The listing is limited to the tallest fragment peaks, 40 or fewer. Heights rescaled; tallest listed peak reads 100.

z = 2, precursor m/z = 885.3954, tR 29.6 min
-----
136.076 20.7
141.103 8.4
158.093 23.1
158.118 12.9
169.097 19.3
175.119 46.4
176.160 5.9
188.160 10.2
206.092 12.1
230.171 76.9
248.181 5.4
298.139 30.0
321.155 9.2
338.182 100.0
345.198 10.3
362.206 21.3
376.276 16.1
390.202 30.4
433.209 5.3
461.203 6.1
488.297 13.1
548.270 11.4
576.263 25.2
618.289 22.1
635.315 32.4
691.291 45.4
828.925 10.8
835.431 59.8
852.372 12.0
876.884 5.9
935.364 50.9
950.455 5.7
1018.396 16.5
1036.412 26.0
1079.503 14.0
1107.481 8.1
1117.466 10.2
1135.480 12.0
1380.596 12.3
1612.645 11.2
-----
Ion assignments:
  175.119 y1 +R
  338.182 y2 +Y
  635.315 y5 +PAE
  835.431 y7 +TV
  950.455 y8 +D
  1079.503 y9 +E
  1380.596 y12 +GED
  390.202 b1 +[+229.1629]-C[+57.0215]
  576.263 b3 +GE
  691.291 b4 +D
  935.364 b6 +ED
  1036.412 b7 +T
  1135.480 b8 +V
  158.093 y1-NH3
  321.155 y2-NH3
  618.289 y5-NH3
  1018.396 b7-H2O
  1117.466 b8-H2O
  362.206 a1
  548.270 a3
  1107.481 a8
  876.884 p-NH3++
  141.103 internal PA-CO
  169.097 internal PA
  298.139 internal PAE
  461.203 internal PAEY
  136.076 imm Y
  230.171 cleaved tag
Call: [+229.1629]-C[+57.0215]GEDEDTVPAEYR (prob. 0.99)
Molecular formula: C70[13C]4H113N18[15N]O29S | Monoisotopic mass: 1768.7777 Da | Precursor error: -0.8 ppm | Explained intensity: 86% | Bonds covered: 9 of 12 | Source protein: Calpastatin (Cast, P51125) | Organism: Mus musculus

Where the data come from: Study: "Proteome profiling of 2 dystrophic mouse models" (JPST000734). The sample analysed here came from Mus musculus. Conditions of this sample: strain: C57BL/6 background; material: tibialis anterior muscle; health: mixed: healthy and Duchenne muscular dystrophy models; time: 80 weeks of age; multiplexed genotypes: wild type, mdx, mdx52 (3 mice each); fraction: IEF fraction 07. Proteolysis was carried out with trypsin. For these measurements the instrument was Q Exactive and fragmentation was done by HCD.